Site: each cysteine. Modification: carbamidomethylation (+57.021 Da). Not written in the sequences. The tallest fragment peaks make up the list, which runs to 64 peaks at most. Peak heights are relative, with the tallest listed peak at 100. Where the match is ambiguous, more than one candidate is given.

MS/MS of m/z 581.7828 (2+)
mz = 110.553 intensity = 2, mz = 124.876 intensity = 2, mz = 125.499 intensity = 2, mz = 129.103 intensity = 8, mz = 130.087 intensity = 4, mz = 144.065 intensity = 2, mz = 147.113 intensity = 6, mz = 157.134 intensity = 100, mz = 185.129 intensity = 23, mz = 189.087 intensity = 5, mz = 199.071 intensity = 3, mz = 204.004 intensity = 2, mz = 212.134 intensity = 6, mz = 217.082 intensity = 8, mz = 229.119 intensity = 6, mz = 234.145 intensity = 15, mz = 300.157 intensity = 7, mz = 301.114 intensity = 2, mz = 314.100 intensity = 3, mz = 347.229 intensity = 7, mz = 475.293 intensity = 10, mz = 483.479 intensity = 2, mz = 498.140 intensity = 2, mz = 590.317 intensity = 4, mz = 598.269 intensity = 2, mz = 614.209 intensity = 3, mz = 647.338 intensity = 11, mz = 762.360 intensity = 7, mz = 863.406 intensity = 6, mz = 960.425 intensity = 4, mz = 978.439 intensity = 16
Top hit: AIDTDGDGAISK (0.99)
PTMs: none; Formula: C47H79N13O21; Error: -0.3 ppm; Taxon: Cupriavidus necator; Residues whose order the peaks leave open: A1-I2, G8-A9
Explained peaks:
147.113 → y1
234.145 → y2
347.229 → y3
475.293 → y5
590.317 → y6
647.338 → y7
762.360 → y8
863.406 → y9
978.439 → y10
185.129 → b2
300.157 → b3
129.103 → y1-H2O
130.087 → y1-NH3
960.425 → y10-H2O
157.134 → a2
189.087 → DT-CO internal
199.071 → DT-H2O internal
217.082 → DT internal
229.119 → ID internal
301.114 → GDGA internal

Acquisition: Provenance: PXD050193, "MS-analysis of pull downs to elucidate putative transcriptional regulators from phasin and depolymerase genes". Material from Cupriavidus necator H16 was analysed. Protease for the digest: trypsin. The instrument was Q Exactive HF. Fragment peaks have been charge-reduced to 1+ wherever their charge could be determined.